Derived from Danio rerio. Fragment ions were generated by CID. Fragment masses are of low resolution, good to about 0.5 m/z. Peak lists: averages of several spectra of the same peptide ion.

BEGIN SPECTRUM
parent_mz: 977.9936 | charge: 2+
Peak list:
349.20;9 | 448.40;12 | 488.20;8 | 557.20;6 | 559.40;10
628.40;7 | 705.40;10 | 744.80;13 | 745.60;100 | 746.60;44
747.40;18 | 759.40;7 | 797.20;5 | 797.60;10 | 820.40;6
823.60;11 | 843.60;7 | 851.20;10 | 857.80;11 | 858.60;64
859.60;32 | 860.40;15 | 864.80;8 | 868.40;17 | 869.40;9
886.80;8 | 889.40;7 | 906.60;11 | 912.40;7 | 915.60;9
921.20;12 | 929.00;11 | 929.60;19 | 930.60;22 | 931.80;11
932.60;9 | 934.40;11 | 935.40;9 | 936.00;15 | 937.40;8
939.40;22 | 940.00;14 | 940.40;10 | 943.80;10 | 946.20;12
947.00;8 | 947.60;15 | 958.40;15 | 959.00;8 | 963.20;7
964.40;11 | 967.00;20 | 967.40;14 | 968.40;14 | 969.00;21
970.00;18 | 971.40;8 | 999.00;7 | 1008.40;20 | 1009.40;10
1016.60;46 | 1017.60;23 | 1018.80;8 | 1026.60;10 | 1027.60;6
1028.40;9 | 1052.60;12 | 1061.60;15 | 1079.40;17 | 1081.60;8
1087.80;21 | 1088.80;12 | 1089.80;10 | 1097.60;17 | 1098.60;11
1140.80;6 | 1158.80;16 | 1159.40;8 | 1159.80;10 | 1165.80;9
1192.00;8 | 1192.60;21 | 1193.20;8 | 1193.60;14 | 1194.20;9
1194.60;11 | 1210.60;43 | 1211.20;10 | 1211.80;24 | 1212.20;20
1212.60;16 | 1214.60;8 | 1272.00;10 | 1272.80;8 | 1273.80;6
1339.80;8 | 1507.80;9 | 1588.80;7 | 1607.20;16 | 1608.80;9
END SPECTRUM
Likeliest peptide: YAMC(cam)SALAASALPSLVMAK
Confidence in the match: very strong, 99%
PTMs: carbamidomethylation on C4
Formula: C85H143N21O25S3
Matched intensity: 44%
Bonds covered: 9 of 18
Order taken from the database: Y1-A6, P13-L15, M17-K19
Identified fragments:
y3: 349.20
y4: 448.40
y7: 745.60
y7 isotope: 746.60
b7: 797.60
y8: 858.60
y8 isotope: 859.60
b8: 868.40
b8 isotope: 869.40
y9: 929.60
b9: 939.40
parent-H2O++: 969.00
y10: 1016.60
y10 isotope: 1017.60
b10: 1026.60
b10 isotope: 1027.60
y11: 1087.80
y11 isotope: 1088.80
b11: 1097.60
b11 isotope: 1098.60
y12-H2O: 1140.80
y12: 1158.80
b12-H2O: 1192.60
b12: 1210.60
y13: 1272.00
y13 isotope: 1272.80
b15: 1507.80
b16-H2O: 1588.80